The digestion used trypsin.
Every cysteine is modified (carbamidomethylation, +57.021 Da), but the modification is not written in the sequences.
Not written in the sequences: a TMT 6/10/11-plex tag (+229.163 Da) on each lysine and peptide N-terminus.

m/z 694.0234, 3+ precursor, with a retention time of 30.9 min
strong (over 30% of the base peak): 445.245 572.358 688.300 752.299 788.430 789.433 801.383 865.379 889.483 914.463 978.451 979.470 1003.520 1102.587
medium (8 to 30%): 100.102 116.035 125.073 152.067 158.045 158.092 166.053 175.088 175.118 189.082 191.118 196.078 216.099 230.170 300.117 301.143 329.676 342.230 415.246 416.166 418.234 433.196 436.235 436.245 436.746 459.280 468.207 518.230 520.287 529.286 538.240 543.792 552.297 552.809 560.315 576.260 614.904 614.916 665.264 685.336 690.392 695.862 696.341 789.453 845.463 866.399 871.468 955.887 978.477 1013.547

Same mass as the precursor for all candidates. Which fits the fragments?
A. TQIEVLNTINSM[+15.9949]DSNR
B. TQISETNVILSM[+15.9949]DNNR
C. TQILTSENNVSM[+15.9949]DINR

Selected: B, TQISETNVILSM[+15.9949]DNNR. Matched fragment ions of the b and y series: 3 for A, 13 for B and 3 for C.

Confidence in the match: 99%
Fragment ions:
mz,ion
175.118,y1
518.230,y4
665.264,y5
752.299,y6
865.379,y7
433.196,y7++
978.477,y8
459.280,b2
572.358,b3
788.430,b5
889.483,b6
1003.520,b7
1102.587,b8
158.092,y1-NH3
688.300,y6-CH4SO
801.383,y7-CH4SO
914.463,y8-CH4SO
871.468,b6-H2O
230.170,tag ion